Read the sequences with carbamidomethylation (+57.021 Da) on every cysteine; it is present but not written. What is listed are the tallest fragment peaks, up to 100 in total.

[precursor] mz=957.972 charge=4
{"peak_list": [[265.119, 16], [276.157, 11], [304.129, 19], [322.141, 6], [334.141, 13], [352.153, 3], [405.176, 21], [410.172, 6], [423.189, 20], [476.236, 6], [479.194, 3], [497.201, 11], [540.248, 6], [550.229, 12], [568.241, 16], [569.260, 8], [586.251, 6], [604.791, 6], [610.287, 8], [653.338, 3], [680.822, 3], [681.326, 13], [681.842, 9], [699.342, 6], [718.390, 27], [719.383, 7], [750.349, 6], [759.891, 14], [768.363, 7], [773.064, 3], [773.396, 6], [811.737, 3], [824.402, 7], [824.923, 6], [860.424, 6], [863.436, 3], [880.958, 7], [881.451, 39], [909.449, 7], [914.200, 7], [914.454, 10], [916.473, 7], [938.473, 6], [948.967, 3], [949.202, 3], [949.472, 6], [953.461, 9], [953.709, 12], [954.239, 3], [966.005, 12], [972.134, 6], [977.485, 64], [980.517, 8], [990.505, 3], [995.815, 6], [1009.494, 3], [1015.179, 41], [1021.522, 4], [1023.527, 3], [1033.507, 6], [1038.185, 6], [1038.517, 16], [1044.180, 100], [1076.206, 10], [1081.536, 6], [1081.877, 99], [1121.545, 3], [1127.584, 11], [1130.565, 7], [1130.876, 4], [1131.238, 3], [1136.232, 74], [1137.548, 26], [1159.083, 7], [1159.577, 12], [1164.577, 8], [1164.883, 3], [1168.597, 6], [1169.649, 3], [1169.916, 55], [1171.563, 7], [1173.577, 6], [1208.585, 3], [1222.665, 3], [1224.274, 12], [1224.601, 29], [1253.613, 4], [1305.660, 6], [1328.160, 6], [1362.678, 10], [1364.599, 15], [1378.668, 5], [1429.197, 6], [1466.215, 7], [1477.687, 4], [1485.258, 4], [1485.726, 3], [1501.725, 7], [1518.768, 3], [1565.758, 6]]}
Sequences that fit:
#1 ASYTYLSLGFFFDRDDVALEGVGHFFRELAEEK - 99%
Modifications: none | Chemical formula: C178H254N42O53 | Calculated mass: 3827.8471 Da | Cleavages seen: 22 of 32 | Observed mass: 3827.859 Da
Peak labels:
265.119: YT internal
276.157: y2
304.129: b3-H2O
322.141: b3
334.141: SYT-H2O internal
352.153: SYT internal
405.176: b4-H2O
410.172: FFD internal
423.189: b4
476.236: y4
568.241: b5-H2O
586.251: b5
653.338: y10^2
681.326: b6-H2O
681.842: y11^2
699.342: b6
759.891: y13^2
768.363: b7-H2O
773.064: y20^3
773.396: y20^3 isotope
824.402: y14^2
860.424: y22^3
880.958: y15^2
881.451: b8-H2O
909.449: y23^3
916.473: y16^2
938.473: b9-H2O
953.461: prec-H2O^4
953.709: prec-NH3^4
966.005: y17^2
977.485: y25^3
1015.179: y26^3
1021.522: y8
1023.527: y18^2
1044.180: y27^3
1081.877: y28^3
1136.232: y29^3
1159.083: y20^2
1159.577: y20^2 isotope
1168.597: y9
1169.916: y30^3
1224.274: y31^3
1224.601: y31^3 isotope
1253.613: b23-H2O^2
1305.660: y10
1362.678: y11
1501.725: y13-NH3
1518.768: y13
1565.758: y27^2

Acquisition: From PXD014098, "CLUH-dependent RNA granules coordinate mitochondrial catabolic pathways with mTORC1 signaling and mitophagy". The sample was obtained from Mus musculus. Sample conditions: material: primary hepatocytes; genotype: liver-specific Cluh knockout. Peptides were produced with trypsin as the protease. Mass spectrometer: Q Exactive. Fragmentation method: HCD.